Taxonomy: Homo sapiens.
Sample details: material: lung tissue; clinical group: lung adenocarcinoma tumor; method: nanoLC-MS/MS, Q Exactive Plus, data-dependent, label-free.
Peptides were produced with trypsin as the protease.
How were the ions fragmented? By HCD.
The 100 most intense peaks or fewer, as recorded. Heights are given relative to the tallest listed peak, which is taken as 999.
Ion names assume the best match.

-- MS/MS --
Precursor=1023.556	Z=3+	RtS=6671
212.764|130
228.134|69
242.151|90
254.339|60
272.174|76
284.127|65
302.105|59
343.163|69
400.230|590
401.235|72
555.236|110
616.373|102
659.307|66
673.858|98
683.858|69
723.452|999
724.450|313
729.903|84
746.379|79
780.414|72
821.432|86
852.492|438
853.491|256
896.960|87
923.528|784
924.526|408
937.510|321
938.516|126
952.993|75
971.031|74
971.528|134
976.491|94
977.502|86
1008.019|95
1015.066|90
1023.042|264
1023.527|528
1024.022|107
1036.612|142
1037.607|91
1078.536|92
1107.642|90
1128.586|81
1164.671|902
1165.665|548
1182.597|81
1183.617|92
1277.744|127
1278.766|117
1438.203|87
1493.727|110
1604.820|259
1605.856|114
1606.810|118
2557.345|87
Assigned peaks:
- y4, 400.230
- y7 +PLL, 723.452
- y8 +E, 852.492
- y9 +A, 923.528
- y10 +I, 1036.612
- y11 +A, 1107.642
- y12 +G, 1164.671
- y13 +I, 1277.744
- b5, 616.373
- b8 +YGT, 937.510
- b13++, 746.379
- b14 +I, 1604.820
- b18-NH3++, 1008.019
- int(LN), 228.134
- int(IGA), 242.151
- int(DNI), 343.163
- int(PDNID), 555.236
- y4 iso1, 401.235
- y7 iso1, 724.450
- y8 iso1, 853.491
- y9 iso1, 924.526
- b8 iso1, 938.516
- y10 iso1, 1037.607
- y12 iso1, 1165.665
Putative peptide: KFLNLYGTPDNIDIWIGAIAEPLLPGAR at M+1
Match confidence: 90%
Modifications: none | Molecular formula: C144H223N35O39 | Intensity explained: 68% | Backbone bonds with an ion: 12 of 27 | Protein: Eosinophil peroxidase (EPX, P11678) | Protein positions: 601-628 | Organism: Homo sapiens | Precursor neutral mass: 3067.646 Da (M+1 peak) | Order not fixed by the main ion series: K1-L5, Y6-T8, P9-D13, P22-L24, P25-R28